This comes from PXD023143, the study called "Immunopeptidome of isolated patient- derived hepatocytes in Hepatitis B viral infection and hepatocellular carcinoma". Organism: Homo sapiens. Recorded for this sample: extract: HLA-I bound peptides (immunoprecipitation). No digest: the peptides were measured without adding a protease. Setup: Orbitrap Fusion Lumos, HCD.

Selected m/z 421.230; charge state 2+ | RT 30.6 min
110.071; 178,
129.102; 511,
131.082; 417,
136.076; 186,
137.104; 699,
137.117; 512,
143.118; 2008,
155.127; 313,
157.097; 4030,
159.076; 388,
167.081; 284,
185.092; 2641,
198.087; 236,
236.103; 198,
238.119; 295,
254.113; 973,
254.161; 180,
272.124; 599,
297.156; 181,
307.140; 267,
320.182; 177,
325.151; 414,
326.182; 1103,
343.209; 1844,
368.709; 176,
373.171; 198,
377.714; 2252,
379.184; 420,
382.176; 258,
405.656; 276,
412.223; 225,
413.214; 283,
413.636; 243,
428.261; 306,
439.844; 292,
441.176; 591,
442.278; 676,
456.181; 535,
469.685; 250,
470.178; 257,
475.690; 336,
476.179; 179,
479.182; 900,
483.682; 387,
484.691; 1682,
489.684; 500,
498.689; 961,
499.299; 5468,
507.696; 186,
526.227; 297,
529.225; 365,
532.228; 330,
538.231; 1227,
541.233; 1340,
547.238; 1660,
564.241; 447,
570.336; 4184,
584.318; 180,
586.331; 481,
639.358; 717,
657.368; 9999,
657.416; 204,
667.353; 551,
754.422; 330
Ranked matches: {"SPSAGVPRA": "firm, 99%"}
Modifications: none; Explained intensity: 64%; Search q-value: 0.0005; Species: Homo sapiens; Measured neutral mass: 840.445 Da; Residues whose order the peaks leave open: P7-A9
Ion assignments:
131.082 int. SA-CO
157.097 a2
159.076 int. SA
167.081 b2-H2O
185.092 b2
254.113 b3-H2O
254.161 int. PR
272.124 b3
320.182 y7-H2O²⁺
325.151 b4-H2O
326.182 y3-NH3
343.209 y3
368.709 y8-H2O²⁺
377.714 y8²⁺
382.176 b5-H2O
412.223 p-H2O²⁺
442.278 y4
499.299 y5
570.336 y6
639.358 y7-H2O
657.368 y7
754.422 y8